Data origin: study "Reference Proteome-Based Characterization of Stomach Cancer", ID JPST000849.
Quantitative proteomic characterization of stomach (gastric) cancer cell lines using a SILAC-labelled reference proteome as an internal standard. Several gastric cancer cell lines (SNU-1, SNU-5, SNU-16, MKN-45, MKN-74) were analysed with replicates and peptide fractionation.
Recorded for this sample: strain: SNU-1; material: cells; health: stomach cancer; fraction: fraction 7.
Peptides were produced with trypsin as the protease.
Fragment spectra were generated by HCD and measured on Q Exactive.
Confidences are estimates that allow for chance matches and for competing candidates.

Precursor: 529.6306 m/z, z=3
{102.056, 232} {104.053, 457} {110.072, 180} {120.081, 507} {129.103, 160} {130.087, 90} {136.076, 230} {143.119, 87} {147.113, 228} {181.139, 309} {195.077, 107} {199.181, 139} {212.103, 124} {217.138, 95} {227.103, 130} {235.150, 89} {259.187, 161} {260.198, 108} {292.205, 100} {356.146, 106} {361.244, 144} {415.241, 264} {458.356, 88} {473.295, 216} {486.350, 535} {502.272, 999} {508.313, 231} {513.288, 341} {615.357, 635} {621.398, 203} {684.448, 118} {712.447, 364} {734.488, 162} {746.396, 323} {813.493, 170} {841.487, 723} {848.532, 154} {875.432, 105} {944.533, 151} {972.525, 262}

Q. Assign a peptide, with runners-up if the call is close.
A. IR[Label:13C(6)]PLPEEMLSYAR[Label:13C(6)], high

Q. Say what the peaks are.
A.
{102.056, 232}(immonium E) {104.053, 457}(immonium M) {110.072, 180}(?) {120.081, 507}(?) {129.103, 160}(?) {130.087, 90}(?) {136.076, 230}(immonium Y) {143.119, 87}(?) {147.113, 228}(?) {181.139, 309}(y(1)) {195.077, 107}(?) {199.181, 139}(?) {212.103, 124}(?) {217.138, 95}(?) {227.103, 130}(int(PE)) {235.150, 89}(y(2)-NH3) {259.187, 161}(b(2)-NH3) {260.198, 108}(?) {292.205, 100}(b(5)++) {356.146, 106}(int(PEE)) {361.244, 144}(?) {415.241, 264}(y(3)) {458.356, 88}(a(4)) {473.295, 216}(?) {486.350, 535}(b(4)) {502.272, 999}(y(4)) {508.313, 231}(?) {513.288, 341}(?) {615.357, 635}(y(5)) {621.398, 203}(?) {684.448, 118}(a(6)) {712.447, 364}(b(6)) {734.488, 162}(?) {746.396, 323}(y(6)) {813.493, 170}(a(7)) {841.487, 723}(b(7)) {848.532, 154}(?) {875.432, 105}(y(7)) {944.533, 151}(a(8)) {972.525, 262}(b(8))

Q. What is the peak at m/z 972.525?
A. Peak at m/z 972.525, assigned b(8): the first 8 residues (IRPLPEEM), charge 1+.

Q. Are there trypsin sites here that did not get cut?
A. There are none.